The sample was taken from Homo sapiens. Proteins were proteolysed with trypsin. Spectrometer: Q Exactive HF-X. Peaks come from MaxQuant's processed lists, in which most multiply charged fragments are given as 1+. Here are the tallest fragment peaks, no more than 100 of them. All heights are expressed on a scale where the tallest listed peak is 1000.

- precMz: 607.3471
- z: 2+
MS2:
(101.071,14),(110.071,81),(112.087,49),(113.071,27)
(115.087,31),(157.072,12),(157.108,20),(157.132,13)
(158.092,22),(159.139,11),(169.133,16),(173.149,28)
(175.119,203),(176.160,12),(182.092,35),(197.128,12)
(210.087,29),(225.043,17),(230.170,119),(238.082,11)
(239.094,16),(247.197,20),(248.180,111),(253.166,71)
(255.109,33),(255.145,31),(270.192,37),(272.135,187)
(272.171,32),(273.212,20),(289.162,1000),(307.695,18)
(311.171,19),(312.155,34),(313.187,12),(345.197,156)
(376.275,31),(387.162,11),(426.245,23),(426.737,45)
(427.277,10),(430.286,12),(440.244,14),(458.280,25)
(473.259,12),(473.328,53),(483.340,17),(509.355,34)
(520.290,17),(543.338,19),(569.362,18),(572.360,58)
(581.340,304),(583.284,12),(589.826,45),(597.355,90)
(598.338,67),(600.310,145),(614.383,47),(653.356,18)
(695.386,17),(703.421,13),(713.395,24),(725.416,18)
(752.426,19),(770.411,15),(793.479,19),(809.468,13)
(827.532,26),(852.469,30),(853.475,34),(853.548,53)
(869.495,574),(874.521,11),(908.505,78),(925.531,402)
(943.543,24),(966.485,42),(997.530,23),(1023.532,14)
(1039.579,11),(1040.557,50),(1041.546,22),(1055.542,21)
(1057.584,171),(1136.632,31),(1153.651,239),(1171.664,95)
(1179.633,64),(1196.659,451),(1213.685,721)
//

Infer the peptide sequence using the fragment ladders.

A neutral mass of 1212.680 Da follows from the precursor at m/z 607.3471 with charge 2+.

y series read C-terminus first; origin at water plus a proton (19.018):
y1 175.119: +156.101 = R
y2 289.162: +114.043 = N
y ion 600.310: +311.148 = a gap, not read here
y ion 869.495: +269.185 = possibly L/I + R
From the last y ion to the intact peptide (MH+): 344.19 = D with the terminal +229.16

b series, read from the N-terminus, beginning at a proton (1.007):
b1 345.197: +344.190 = D with the terminal +229.16
b2 458.280: +113.083 = L/I
b3 614.383: +156.103 = R
b ion 925.531: +311.148 = a gap, not read here
b ion 1039.579: +114.048 = N
(MH+ - H2O) less the final b ion: 156.10 = R

Together the steps give [TMT6plex]-DLR[311.148]NR, with each open stretch written as its mass. L = Leu or Ile.

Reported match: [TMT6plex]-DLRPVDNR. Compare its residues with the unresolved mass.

Gap 311.148 -> PVD (311.148)
Its calculated mass is 1212.678 Da, and the precursor gives 1212.680.

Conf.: fairly confident
Annotation:
imm. R-NH3: 112.087
y1-H2O: 157.108
y1-NH3: 158.092
internal PV-CO: 169.133
y1: 175.119
internal PV: 197.128
intact tag: 230.170
internal LR: 270.192
y2-NH3: 272.135
y2: 289.162
internal PVD: 312.155
b1: 345.197
y3-NH3: 387.162
y7-H2O(2+): 426.245
y7-NH3(2+): 426.737
a2: 430.286
b2: 458.280
b7(2+): 520.290
y5-NH3: 583.284
b3-NH3: 597.355
p-H2O(2+): 598.338
y5: 600.310
b3: 614.383
b5-NH3: 793.479
y7-NH3: 852.469
y7: 869.495
b6-NH3: 908.505
b6: 925.531
b7: 1039.579
p: 1213.685